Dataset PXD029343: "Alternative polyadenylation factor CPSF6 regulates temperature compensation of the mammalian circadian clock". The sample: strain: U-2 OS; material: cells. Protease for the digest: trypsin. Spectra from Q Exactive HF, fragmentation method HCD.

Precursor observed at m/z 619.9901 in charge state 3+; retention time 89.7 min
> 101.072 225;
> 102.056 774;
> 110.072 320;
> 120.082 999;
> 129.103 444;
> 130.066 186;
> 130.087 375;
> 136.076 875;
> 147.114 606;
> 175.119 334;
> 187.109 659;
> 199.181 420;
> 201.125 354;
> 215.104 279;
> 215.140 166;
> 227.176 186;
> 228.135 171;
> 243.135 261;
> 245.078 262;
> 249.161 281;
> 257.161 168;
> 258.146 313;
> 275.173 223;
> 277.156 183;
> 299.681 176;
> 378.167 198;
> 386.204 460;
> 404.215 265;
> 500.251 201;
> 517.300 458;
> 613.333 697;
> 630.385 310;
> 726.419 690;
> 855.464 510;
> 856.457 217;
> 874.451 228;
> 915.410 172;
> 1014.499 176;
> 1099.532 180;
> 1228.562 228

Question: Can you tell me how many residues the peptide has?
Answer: Number of residues: 15.

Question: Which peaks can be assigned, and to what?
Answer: y1 147.114, y2 275.173, y3 404.215, y4 517.300, y5 630.385, y7 874.451, b4 500.251, b5 613.333, b6 726.419, b7 855.464, b9 1099.532, y1-H2O 129.103, y1-NH3 130.087, y2-H2O 257.161, y2-NH3 258.146, y3-H2O 386.204, a2 201.125, internal-LL-CO 199.181, internal-LE-CO 215.140, internal-LL 227.176, internal-LE 243.135, internal-ED 245.078, imm(Q) 101.072, imm(E) 102.056

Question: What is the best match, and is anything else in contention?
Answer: DIRDLLEEDELLEQK
How sure: firm
Other possibilities: none close

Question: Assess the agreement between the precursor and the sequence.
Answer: Since the calculated m/z is 619.9862, the error works out to +6.3 ppm.

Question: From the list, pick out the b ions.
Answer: b4, b5, b6, b7 and b9.

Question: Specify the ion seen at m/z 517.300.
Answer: The ion y4 accounts for m/z 517.300: the last 4 residues (LEQK), charge 1+.

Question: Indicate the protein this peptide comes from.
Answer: Tyrosine-protein phosphatase non-receptor type 23 (PTPN23, Q9H3S7), residues 458 to 472.